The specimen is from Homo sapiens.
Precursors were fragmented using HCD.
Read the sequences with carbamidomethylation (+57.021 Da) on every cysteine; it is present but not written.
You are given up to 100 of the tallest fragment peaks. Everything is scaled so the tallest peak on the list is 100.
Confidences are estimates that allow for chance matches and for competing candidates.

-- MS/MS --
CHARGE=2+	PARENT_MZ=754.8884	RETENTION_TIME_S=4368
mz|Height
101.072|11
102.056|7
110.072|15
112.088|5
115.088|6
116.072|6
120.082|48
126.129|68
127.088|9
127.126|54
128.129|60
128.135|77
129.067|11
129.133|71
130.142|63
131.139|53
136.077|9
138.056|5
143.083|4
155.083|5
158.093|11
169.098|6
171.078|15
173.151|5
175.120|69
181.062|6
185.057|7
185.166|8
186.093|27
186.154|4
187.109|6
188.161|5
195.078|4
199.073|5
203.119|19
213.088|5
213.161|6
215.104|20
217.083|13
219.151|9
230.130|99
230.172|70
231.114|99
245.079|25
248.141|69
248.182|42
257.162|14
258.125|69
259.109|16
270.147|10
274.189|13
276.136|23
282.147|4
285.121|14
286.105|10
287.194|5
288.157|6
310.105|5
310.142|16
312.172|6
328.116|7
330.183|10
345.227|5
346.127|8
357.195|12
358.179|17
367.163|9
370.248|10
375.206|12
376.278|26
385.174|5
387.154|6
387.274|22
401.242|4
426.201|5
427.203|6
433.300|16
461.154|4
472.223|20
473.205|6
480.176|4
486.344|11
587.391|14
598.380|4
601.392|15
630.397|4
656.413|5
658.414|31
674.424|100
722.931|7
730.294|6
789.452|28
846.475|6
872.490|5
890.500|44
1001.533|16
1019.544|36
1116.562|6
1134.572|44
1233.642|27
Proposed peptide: QFVN(+0.98)ETDSTVLVR
Conf.: almost certain, 99%
Competing matches: none found
PTMs: deamidation on N4; Molecular formula: C65H105N17O24; Monoisotopic mass: 1507.7518 Da; Precursor mass error: +6.9 ppm; Share of listed intensity explained: 40%; Backbone bonds with an ion: 11 of 12; Organism: Homo sapiens; Precursor neutral mass: 1507.762 Da; Stretches of unproven order: Q1-F2
Peak assignments: 175.120 y1 +R, 274.189 y2 +V, 387.274 y3 +L, 486.344 y4 +V, 587.391 y5 +T, 674.424 y6 +S, 789.452 y7 +D, 890.500 y8 +T, 1019.544 y9 +E, 1134.572 y10 +N(+0.98), 1233.642 y11 +V, 276.136 b2 +QF, 375.206 b3 +V, 158.093 y1-NH3, 257.162 y2-NH3, 370.248 y3-NH3, 656.413 y6-H2O, 872.490 y8-H2O, 1001.533 y9-H2O, 1116.562 y10-H2O, 258.125 b2-H2O, 259.109 b2-NH3, 357.195 b3-H2O, 358.179 b3-NH3, 472.223 b4-H2O, 473.205 b4-NH3, 101.072 a1, 248.141 a2, 270.147 int STV-H2O, 288.157 int STV, 328.116 int N(+0.98)ET-H2O, 346.127 int N(+0.98)ET, 401.242 int STVL, 461.154 int N(+0.98)ETD, 102.056 immonium E, 112.088 immonium R-NH3, 120.082 immonium F